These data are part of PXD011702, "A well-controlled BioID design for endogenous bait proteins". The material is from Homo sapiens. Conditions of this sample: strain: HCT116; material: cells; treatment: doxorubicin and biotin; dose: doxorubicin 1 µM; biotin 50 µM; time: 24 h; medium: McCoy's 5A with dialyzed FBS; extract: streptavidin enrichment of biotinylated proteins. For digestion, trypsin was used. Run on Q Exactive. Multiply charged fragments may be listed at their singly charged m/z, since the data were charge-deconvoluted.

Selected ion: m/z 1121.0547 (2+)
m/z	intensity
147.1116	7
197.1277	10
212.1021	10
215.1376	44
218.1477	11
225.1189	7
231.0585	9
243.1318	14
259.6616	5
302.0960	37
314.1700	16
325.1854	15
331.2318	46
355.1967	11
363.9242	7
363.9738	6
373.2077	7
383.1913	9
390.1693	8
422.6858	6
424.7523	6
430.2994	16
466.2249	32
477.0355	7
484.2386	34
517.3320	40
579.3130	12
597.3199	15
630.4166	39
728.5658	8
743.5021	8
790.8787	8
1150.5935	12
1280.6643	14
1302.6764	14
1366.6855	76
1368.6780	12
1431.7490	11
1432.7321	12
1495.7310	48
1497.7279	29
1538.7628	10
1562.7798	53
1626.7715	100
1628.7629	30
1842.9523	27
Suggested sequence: EIASTLMESEM[+15.9949]MEILSVLAK, low; alternatively EIASTLMESEMM[+15.9949]EILSVLAK, low
Species: Homo sapiens; Measured neutral mass: 2240.095 Da
Fragment matches (top candidate): 147.1116 y1, 215.1376 a2, 218.1477 y2, 225.1189 b2-H2O, 243.1318 b2, 314.1700 b3, 331.2318 y3, 373.2077 internal IAST, 383.1913 b4-H2O, 430.2994 y4, 484.2386 b5-H2O, 517.3320 y5, 597.3199 b6-H2O, 630.4166 y6, 743.5021 y7, 1366.6855 y12, 1495.7310 y13, 1562.7798 y14-CH4SO, 1626.7715 y14